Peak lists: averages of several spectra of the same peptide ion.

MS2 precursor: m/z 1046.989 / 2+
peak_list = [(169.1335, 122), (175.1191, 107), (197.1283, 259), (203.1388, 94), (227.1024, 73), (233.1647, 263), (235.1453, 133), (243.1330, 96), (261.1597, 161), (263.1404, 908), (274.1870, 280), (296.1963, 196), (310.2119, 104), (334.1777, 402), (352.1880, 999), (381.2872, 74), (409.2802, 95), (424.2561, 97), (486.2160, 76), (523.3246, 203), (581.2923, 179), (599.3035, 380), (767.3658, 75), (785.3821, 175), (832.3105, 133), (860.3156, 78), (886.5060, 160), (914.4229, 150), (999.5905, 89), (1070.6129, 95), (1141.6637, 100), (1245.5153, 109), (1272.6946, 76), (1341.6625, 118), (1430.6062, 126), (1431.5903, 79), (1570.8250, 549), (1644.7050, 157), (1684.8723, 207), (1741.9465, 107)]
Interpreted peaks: {"y2 +IA": 203.14, "b5": 486.22, "b6 +I": 599.30, "b7 +W": 785.38, "b8 +E": 914.42, "b11 +DTD": 1245.52, "b13 +GQ": 1430.61, "b15 +VD": 1644.71, "b6-H2O": 581.29, "b7-H2O": 767.37, "b13 isotope": 1431.59}
Assignment: TTGPEIWEDTDGQVDVFIA (probable)
Share of listed intensity explained: 20% | Protein's organism: Escherichia coli

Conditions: The sample was prepared from Escherichia coli. Acquired with HCD fragmentation.